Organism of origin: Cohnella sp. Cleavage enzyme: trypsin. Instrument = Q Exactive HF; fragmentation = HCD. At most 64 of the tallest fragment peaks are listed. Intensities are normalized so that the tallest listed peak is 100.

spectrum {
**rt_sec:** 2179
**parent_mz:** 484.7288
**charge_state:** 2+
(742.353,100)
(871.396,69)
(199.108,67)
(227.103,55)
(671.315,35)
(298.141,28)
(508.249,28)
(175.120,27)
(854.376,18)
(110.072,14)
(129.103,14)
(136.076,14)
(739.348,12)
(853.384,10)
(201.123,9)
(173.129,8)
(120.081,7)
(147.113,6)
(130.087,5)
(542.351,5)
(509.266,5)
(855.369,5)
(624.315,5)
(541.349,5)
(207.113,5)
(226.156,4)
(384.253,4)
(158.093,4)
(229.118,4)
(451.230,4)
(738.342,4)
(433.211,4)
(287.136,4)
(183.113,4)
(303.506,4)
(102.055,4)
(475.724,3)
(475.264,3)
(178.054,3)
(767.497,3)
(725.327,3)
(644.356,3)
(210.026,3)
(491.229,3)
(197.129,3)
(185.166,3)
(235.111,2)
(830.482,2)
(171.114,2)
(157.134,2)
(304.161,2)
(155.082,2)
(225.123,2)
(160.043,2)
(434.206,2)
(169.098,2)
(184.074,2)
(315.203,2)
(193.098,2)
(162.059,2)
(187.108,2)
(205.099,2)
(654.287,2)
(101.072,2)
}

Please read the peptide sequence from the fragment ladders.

From precursor m/z 484.7288 and charge 2+, the neutral mass comes to 967.443 Da.

y ladder, starting at 19.018 for water plus a proton, read from the C-terminus:
y1 175.120: +156.102 = R
y2 304.161: +129.041 = E
y3 451.230: +147.069 = F
y4 508.249: +57.019 = G
y5 671.315: +163.066 = Y
y6 742.353: +71.038 = A
y7 871.396: +129.043 = E
Delta (MH+ - last y): 97.05 = P

b series, read from the N-terminus, starting from a proton (1.007):
b2 227.103: +226.096 = a gap (could be E + P, in either order)
b3 298.141: +71.038 = A

The matched peptide is PEAYGFER, calculated mass 967.440 Da.

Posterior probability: 0.99
Explained peaks: 102.055 Imm-E, 120.081 Imm-F, 136.076 Imm-Y, 158.093 y1-NH3, 175.120 y1, 199.108 a2, 205.099 int. GF, 227.103 b2, 287.136 y2-NH3, 298.141 b3, 304.161 y2, 434.206 y3-NH3, 451.230 y3, 475.724 parent-H2O++, 491.229 y4-NH3, 508.249 y4, 654.287 y5-NH3, 671.315 y5, 725.327 y6-NH3, 742.353 y6, 853.384 y7-H2O, 854.376 y7-NH3, 871.396 y7